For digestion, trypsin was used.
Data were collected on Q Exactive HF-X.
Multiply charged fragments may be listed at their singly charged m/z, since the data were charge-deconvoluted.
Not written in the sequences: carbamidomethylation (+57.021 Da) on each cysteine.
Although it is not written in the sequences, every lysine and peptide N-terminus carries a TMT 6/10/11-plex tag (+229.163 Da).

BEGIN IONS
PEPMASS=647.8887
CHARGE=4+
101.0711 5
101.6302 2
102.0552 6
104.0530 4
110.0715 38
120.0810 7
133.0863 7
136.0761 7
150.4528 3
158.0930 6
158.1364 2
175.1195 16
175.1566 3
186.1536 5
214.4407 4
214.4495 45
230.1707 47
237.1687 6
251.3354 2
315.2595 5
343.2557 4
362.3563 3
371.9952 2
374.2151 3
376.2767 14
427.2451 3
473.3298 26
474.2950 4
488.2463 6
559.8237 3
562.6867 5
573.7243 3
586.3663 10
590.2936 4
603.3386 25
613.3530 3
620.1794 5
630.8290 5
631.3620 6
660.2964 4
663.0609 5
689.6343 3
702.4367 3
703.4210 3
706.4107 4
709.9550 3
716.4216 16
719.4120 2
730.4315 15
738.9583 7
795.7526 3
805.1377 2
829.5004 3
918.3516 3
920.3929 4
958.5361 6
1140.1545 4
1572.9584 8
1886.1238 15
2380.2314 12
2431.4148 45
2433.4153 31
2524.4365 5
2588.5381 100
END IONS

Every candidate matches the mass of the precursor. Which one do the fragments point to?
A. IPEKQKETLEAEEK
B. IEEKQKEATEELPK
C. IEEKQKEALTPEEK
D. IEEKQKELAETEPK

Option D, IEEKQKELAETEPK. The b and y ions that match come to 2 for A, 6 for B, 5 for C and 10 for D.

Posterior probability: 0.99
Peaks accounted for:
Imm-Q: 101.0711
Imm-E: 102.0552
tag ion: 230.1707
y2++: 237.1687
a1: 315.2595
b1: 343.2557
y1: 376.2767
y2: 473.3298
b8+++: 562.6867
b9+++: 586.3663
b11+++: 663.0609
y4: 703.4210
b7: 1572.9584
b10: 1886.1238
prec: 2588.5381